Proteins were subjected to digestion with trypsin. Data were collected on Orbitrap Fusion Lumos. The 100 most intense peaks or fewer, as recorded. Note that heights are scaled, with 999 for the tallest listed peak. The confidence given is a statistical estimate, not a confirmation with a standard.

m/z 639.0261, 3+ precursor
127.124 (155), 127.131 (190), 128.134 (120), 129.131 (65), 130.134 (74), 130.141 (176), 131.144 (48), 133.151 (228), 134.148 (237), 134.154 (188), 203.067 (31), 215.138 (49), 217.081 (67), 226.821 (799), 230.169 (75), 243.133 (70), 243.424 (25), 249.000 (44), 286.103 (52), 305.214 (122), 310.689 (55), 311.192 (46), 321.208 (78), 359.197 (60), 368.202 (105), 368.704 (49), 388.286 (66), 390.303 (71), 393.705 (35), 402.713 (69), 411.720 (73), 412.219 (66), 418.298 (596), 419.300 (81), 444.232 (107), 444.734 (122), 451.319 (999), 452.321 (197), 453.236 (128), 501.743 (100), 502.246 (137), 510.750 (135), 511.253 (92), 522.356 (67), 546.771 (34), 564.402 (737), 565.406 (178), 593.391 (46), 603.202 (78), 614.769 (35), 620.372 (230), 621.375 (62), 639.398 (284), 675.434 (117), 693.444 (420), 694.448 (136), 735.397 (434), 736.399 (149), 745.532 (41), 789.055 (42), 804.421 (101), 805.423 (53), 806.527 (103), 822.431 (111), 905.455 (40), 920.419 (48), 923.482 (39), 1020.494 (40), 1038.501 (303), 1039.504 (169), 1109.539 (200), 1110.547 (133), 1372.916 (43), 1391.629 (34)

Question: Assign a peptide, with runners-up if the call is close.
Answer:
1. (tmtpro)-IW(ox)DSTDALELK(tmtpro) (high)

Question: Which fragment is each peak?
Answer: 451.319 [y1]; 564.402 [y2]; 693.444 [y3]; 806.527 [y4]; 418.298 [b1]; 620.372 [b2]; 735.397 [b3]; 822.431 [b4]; 923.482 [b5]; 1038.501 [b6]; 1109.539 [b7]; 675.434 [y3-H2O]; 804.421 [b4-H2O]; 1020.494 [b6-H2O]; 390.303 [a1]; 203.067 [internal DS]; 215.138 [internal LE-CO]; 217.081 [internal TD]; 243.133 [internal LE]; 305.214 [cleaved tag]; 127.124 [reporter]; 127.131 [reporter]; 128.134 [reporter]; 129.131 [reporter]; 130.134 [reporter]; 130.141 [reporter]; 131.144 [reporter]; 133.151 [reporter]; 134.148 [reporter]; 134.154 [reporter]; 419.300 [b1 13C]; 452.321 [y1 13C]; 565.406 [y2 13C]; 621.375 [b2 13C]; 694.448 [y3 13C]; 736.399 [b3 13C]; 805.423 [b4-H2O 13C]; 1039.504 [b6 13C]; 1110.547 [b7 13C]

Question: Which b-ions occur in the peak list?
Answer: b1, b2, b3, b4, b5, b6 and b7.

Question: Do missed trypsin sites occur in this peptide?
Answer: Zero missed sites.

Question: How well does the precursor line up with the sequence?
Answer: The m/z calculates to 639.0271, so the error is -1.6 ppm.